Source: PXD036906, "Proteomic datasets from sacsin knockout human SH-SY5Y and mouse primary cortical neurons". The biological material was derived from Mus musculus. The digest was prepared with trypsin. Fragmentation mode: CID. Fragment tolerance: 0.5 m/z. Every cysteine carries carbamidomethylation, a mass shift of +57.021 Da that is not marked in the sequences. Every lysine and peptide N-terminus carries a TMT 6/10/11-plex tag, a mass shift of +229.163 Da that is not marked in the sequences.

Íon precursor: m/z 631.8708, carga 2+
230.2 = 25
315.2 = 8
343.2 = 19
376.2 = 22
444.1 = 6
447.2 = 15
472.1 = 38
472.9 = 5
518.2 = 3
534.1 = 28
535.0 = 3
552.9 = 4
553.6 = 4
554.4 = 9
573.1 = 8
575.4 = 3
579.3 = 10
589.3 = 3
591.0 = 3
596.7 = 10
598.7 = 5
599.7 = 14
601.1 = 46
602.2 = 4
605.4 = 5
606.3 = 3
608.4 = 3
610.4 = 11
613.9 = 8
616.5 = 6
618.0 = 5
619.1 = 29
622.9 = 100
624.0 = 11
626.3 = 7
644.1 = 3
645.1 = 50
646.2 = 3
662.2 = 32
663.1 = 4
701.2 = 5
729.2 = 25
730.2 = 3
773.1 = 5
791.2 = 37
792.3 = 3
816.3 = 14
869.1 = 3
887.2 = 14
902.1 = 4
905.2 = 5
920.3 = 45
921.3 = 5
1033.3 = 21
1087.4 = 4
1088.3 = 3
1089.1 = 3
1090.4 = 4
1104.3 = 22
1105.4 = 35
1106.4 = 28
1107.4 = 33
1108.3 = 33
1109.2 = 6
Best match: LEEQSAK
Reliability: firm
Alternative assignments: none found
PTMs: only the fixed ones
Molecular formula: C49[13C]8H97N11[15N]2O18
Explained intensity: 51%
Bonds covered: 6 of 6
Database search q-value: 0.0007
Protein match: Zinc finger ZZ-type and EF-hand domain-containing protein 1 (Zzef1, Q5SSH7)
Location: 2492-2498
Taxon: Mus musculus
Order not shown by the fragments: none
Ions assigned:
376.2  y1 +K
447.2  y2 +A
534.1  y3 +S
662.2  y4 +Q
791.2  y5 +E
920.3  y6 +E
343.2  b1 +L
472.1  b2 +E
601.1  b3 +E
729.2  b4 +Q
816.3  b5 +S
887.2  b6 +A
644.1  y4-H2O
444.1  a2
573.1  a3
701.2  a4
622.9  precursor-H2O^2
535.0  y3 M+1
602.2  b3 M+1
663.1  y4 M+1
730.2  b4 M+1
792.3  y5 M+1
921.3  y6 M+1